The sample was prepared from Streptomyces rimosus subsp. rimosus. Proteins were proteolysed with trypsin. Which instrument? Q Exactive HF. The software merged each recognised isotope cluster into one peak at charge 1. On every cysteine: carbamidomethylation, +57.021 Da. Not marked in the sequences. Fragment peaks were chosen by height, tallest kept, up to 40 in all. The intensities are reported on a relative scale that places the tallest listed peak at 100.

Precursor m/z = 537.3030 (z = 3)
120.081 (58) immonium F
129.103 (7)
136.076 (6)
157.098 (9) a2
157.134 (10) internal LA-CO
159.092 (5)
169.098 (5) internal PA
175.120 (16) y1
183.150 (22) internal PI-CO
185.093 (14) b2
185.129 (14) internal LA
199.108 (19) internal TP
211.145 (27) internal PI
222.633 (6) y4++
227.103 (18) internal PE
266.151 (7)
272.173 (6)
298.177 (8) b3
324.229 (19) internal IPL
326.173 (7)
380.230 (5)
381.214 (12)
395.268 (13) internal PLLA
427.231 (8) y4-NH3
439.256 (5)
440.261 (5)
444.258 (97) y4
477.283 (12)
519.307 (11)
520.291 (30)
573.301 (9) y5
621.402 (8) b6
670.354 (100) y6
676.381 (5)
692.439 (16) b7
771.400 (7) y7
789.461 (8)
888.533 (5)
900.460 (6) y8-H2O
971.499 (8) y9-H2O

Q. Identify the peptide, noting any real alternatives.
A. SPIPLLAFTPEPATR [very high, 99%]

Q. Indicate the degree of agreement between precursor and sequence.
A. Error -0.2 ppm vs. calculated m/z 537.3031.

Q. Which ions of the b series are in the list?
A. b2, b3, b6 and b7.

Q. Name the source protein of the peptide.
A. Pyruvate kinase (pyk2, A0ABY3Z8J8), residues 392 to 406.

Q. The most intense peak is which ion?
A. m/z 670.354, ion y6, the last 6 residues (PEPATR), charge 1+.